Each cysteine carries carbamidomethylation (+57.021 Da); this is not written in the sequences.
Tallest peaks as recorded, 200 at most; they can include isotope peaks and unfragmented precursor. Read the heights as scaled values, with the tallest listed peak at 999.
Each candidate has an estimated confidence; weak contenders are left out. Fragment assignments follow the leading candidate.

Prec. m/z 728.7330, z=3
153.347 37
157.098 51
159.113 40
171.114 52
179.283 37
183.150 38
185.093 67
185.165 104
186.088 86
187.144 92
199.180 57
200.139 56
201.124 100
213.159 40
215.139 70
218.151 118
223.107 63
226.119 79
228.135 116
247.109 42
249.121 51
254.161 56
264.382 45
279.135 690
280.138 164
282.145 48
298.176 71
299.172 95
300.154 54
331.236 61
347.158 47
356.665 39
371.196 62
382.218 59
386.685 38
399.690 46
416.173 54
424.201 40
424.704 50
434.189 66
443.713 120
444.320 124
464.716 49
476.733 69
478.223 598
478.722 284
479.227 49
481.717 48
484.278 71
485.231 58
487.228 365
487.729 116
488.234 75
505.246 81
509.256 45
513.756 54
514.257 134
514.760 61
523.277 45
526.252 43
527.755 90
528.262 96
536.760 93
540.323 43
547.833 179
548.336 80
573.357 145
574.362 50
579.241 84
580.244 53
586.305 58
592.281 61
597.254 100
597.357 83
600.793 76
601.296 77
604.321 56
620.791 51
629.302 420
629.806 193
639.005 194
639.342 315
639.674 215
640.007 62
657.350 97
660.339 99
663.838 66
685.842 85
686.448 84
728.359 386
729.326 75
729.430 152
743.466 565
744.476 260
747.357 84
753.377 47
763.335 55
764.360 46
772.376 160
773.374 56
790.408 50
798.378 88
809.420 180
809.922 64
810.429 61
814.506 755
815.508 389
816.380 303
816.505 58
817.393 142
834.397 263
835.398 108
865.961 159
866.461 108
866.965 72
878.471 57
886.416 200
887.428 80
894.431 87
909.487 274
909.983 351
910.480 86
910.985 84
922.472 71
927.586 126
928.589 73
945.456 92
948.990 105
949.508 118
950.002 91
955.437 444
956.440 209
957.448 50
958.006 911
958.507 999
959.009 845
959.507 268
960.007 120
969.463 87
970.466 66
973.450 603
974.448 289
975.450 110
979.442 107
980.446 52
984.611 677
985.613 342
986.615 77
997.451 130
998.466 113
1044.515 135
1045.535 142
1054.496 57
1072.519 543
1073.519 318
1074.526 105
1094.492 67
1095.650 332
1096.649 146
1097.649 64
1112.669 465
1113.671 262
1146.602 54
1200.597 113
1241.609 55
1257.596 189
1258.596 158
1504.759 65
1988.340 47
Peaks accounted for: y(2) (218.151), y(3) (331.236), y(4) (444.320), y(5) (573.357), y(6) (686.448), y(7) (743.466), y(8) (814.506), y(9) (927.586), y(10) (984.611), y(11) (1112.669), b(2) (254.161), b(3) (382.218), b(5) (586.305), b(6) (657.350), b(7) (772.376), b(8) (886.416), b(8)++ (443.713), b(9) (973.450), b(9)++ (487.228), b(10) (1072.519), b(10)++ (536.760), b(11)++ (600.793), b(12) (1257.596), b(12)++ (629.302), b(13)++ (685.842), y(2)-H2O (200.139), y(2)-NH3 (201.124), y(11)-NH3 (1095.650), y(11)-H2O++ (547.833), b(6)-H2O (639.342), b(9)-H2O (955.437), b(9)-H2O++ (478.223), b(10)-H2O (1054.496), b(10)-H2O++ (527.755), b(11)-NH3++ (592.281), b(12)-NH3++ (620.791), a(9) (945.456), int. GI (171.114), int. QG (186.088), int. PQ (226.119), int. VQ (228.135), int. GIE-H2O (282.145), int. QGI (299.172), int. GIE (300.154), int. AGIE (371.196), b(9)-H2O++ iso1 (478.722), b(9)-H2O++ iso2 (479.227), b(9)++ iso1 (487.729), b(9)++ iso2 (488.234), b(10)-H2O++ iso1 (528.262), y(11)-H2O++ iso1 (548.336), y(5) iso1 (574.362), b(11)++ iso1 (601.296), b(12)++ iso1 (629.806), y(7) iso1 (744.476), b(7) iso1 (773.374), y(8) iso1 (815.508), y(8) iso2 (816.505), y(9) iso1 (928.589), b(9)-H2O iso1 (956.440), b(9)-H2O iso2 (957.448), b(9) iso1 (974.448), b(9) iso2 (975.450), y(10) iso1 (985.613), y(10) iso2 (986.615), b(10) iso1 (1073.519), b(10) iso2 (1074.526), y(11)-NH3 iso1 (1096.649), y(11)-NH3 iso2 (1097.649), y(11) iso1 (1113.671), b(12) iso1 (1258.596)
Proposed sequence: RPQFGADNSVQGIAGIELLAK
Probability correct: 99%
Mods: none
Chemical formula: C96H158N28O30
Theoretical neutral mass: 2183.1699 Da
Intensity explained: 52%
Protein match: Protein SDA1 (SDA1, P53313)
Protein positions: 522-542
Species: Saccharomyces cerevisiae
Neutral mass: 2183.177 Da

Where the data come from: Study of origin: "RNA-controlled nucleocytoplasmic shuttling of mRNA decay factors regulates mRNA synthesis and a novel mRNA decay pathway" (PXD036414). Sample origin: Saccharomyces cerevisiae. Recorded for this sample: treatment: anti-FLAG pull-down (bait Xrn1-FLAG); extract: SDS-PAGE in-gel tryptic digest. Digestion was done with trypsin. Instrument: Q Exactive, HCD.